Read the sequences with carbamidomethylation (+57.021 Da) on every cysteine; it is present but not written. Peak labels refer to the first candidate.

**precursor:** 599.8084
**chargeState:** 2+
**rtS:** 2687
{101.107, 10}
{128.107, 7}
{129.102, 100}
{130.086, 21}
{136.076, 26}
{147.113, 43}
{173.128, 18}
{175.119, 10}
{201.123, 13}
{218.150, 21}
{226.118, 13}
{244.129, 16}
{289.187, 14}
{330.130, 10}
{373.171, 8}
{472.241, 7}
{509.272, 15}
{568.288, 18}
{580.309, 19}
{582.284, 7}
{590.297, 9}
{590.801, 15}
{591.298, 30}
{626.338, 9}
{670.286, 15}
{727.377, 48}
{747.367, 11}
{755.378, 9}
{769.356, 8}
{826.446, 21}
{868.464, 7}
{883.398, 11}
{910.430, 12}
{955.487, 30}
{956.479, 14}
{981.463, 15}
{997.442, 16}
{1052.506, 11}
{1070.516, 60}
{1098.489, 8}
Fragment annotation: y(1)-H2O at 129.102, y(10) at 1070.516, y(7) at 727.377, y(1) at 147.113, p-NH3^2 at 591.298, y(9) at 955.487, imm. Y at 136.076, y(8) at 826.446, y(2) at 218.150, y(1)-NH3 at 130.086, y(6) at 580.309, b(2) at 244.129, b(9) at 981.463, p-H2O^2 at 590.801, y(5) at 509.272, y(3) at 289.187, y(2)-NH3 at 201.123, b(2)-H2O at 226.118, b(8) at 910.430, b(10) at 1052.506, b(7) at 747.367, a(1) at 101.107, b(3) at 373.171, b(4) at 472.241
First choice: KDEVFAGYAAK (almost certain)
Chemical formula: C55H83N13O17 | Theoretical neutral mass: 1197.6030 Da | Precursor error: -0.6 ppm | Intensity explained: 77%
Probably co-isolated: VTNNVNDYMK/2 at m/z 599.28, with y(5) at 670.286, y(6) at 769.356, y(7) at 883.398, y(8) at 997.442, y(9) at 1098.489

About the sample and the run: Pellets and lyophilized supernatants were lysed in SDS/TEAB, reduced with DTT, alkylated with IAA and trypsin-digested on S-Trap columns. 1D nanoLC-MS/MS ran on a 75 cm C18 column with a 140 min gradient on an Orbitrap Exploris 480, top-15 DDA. The enzyme used for digestion was trypsin. Measured on Orbitrap Exploris 480 (HCD).